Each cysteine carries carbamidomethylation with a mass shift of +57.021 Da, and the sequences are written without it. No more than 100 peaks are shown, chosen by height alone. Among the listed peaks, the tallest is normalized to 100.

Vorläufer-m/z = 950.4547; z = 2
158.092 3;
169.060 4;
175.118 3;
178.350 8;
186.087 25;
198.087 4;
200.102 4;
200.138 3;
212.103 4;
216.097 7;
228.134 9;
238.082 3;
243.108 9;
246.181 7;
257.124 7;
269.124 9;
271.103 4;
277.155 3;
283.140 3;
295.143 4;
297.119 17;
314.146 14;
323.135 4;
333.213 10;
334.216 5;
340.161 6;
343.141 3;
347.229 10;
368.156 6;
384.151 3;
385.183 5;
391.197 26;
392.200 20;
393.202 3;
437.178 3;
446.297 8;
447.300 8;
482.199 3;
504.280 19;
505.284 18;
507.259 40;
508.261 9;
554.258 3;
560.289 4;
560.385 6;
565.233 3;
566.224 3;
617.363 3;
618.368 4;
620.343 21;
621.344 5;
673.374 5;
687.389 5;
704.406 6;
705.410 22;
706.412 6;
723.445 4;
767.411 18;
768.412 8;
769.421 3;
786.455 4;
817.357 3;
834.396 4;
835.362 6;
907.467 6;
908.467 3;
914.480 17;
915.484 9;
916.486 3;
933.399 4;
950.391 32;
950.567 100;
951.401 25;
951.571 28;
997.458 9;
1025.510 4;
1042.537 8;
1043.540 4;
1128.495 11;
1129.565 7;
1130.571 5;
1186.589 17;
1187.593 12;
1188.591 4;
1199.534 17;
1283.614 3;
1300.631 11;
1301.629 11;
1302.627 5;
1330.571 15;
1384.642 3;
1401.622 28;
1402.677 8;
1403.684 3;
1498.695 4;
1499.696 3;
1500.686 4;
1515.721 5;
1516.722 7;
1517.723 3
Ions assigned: a2 (158.092), b2-NH3 (169.060), b2 (186.087), internal AGA (200.102), internal NAG (243.108), y2 (246.181), b3 (257.124), b4-NH3 (297.119), b4 (314.146), y3 (347.229), b5-NH3 (368.156), b5 (385.183), b6-NH3 (482.199), y4 (507.259), y4 13C (508.261), y5 (620.343), y5 13C (621.344), y6 (767.411), y6 13C (768.412), y6 13C2 (769.421), y7 (914.480), y7 13C (915.484), y7 13C2 (916.486), y8-NH3 (1025.510), y8 (1042.537), y8 13C (1043.540), y9 (1129.565), y9 13C (1130.571), y10 (1186.589), y10 13C (1187.593), y10 13C2 (1188.591), y11-NH3 (1283.614), y11 (1300.631), y11 13C (1301.629), y11 13C2 (1302.627), y12-NH3 (1384.642), y13-NH3 (1498.695), y13-NH3 13C (1499.696), y13 (1515.721), y13 13C (1516.722), y13 13C2 (1517.723)
Putative peptide: ANAGANTNGSQFFICTVK (secure)
PTMs: only the fixed ones
Calculated mass: 1898.8945 Da
Mass error: +0.2 ppm
Explained intensity: 38%
Backbone bonds with an ion: 14 of 17
Precursor neutral mass: 1898.895 Da
Termini: one end was not made by the enzyme
Stretches of unproven order: A1-N2, N6-T7, V17-K18

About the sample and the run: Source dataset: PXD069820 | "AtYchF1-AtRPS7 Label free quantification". The sample was taken from Arabidopsis thaliana. Sample conditions: material: whole seedlings; time: 11 days old. Protein cleavage by trypsin. The measurements used Orbitrap Fusion Lumos as the mass spectrometer and HCD for fragmentation.